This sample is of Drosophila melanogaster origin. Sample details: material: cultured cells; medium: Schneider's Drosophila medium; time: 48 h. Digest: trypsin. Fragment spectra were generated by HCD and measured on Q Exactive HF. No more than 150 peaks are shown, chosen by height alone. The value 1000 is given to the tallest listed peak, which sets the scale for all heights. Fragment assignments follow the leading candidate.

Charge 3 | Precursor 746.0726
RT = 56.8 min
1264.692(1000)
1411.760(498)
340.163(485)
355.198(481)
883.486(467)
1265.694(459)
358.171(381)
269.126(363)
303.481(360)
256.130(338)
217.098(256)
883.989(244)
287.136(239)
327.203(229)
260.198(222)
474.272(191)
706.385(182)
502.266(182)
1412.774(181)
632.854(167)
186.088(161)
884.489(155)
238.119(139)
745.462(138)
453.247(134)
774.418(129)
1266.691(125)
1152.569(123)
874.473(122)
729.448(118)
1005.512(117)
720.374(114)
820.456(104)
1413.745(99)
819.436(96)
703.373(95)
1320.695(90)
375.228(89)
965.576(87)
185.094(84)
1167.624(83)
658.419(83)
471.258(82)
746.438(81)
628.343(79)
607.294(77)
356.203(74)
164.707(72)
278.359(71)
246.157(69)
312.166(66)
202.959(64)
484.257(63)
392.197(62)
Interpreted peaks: 260.198 (y2), 375.228 (y3), 658.419 (y6), 729.448 (y7), 965.576 (y9), 1167.624 (y11), 1264.692 (y12), 632.854 (y12(2+)), 1411.760 (y13), 706.385 (y13(2+)), 883.486 (y17(2+)), 186.088 (b2), 287.136 (b3), 358.171 (b4), 471.258 (b5), 874.473 (y17-18(2+)), 269.126 (b3-18), 340.163 (b4-18), 453.247 (b5-18), 185.094 (int(PS)), 238.119 (int(PSA-18)), 256.130 (int(PSA)), 355.198 (int(PSAV)), 502.266 (int(PSAVF)), 356.203 (int(PSAV) M+1), 883.989 (y17(2+) M+1), 884.489 (y17(2+) M+2), 1265.694 (y12 M+1), 1266.691 (y12 M+2), 1412.774 (y13 M+1)
Match: ANTAIPSAVFPSDHVALVADLK
Assignment confidence: almost certain, 99%
Other candidates: none found
PTMs: none; Calculated monoisotopic mass: 2235.1899 Da; Error: +2.7 ppm